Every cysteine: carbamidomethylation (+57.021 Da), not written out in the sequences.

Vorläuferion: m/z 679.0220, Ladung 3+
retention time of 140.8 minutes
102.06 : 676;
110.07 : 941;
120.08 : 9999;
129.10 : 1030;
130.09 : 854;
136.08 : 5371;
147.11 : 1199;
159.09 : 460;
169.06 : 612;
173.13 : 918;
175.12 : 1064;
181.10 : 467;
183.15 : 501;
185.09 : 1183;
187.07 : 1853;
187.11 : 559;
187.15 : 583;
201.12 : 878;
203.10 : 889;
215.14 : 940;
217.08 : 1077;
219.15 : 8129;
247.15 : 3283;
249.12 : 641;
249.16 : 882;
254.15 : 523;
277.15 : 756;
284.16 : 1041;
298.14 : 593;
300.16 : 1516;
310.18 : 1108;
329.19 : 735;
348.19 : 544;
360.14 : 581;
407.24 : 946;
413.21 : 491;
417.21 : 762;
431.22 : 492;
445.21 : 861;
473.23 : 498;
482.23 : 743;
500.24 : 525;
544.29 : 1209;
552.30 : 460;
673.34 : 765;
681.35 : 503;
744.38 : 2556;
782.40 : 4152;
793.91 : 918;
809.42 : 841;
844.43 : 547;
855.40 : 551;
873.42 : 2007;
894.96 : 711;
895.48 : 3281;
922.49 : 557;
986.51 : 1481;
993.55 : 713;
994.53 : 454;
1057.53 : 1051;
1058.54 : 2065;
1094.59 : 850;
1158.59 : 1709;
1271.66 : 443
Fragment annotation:
m/z 147.11: y1 +K
m/z 407.24: y3 +M[Oxidation]L
m/z 544.29: y4 +H
m/z 673.34: y5 +E
m/z 744.38: y6 +A
m/z 873.42: y7 +E
m/z 986.51: y8 +I
m/z 1057.53: y9 +A
m/z 1158.59: y10 +T
m/z 1271.66: y11 +I
m/z 793.91: y14++ +VSE
m/z 844.43: y15++ +T
m/z 894.96: y16++ +T
m/z 247.15: b2 +VF
m/z 348.19: b3 +T
m/z 129.10: y1-H2O
m/z 130.09: y1-NH3
m/z 809.42: y7-CH4SO
m/z 855.40: y7-H2O
m/z 1094.59: y10-CH4SO
m/z 431.22: b4-H2O
m/z 219.15: a2
m/z 173.13: int. TV-CO
m/z 185.09: int. TT-H2O
m/z 187.11: int. VS
m/z 187.15: int. IT-CO
m/z 201.12: int. TV
m/z 203.10: int. TT
m/z 215.14: int. IT
m/z 217.08: int. SE
m/z 249.12: int. FT
m/z 102.06: E immonium
m/z 110.07: H immonium
m/z 120.08: F immonium
Candidate: VFTTVSEITAIEAEHM[Oxidation]LK (prob. 99%)
Modified residues: oxidation on M16
Chemical formula: C90H147N21O30S
Monoisotopic mass: 2034.0343 Da
Precursor mass error: +4.8 ppm
Share of listed intensity explained: 60%
Source protein: Glycogen [starch] synthase, liver (GYS2, P54840)
Species: Homo sapiens

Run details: The analysed material came from Homo sapiens. Conditions of this sample: method: Q Exactive, LC-MS/MS. Fragmentation mode: HCD.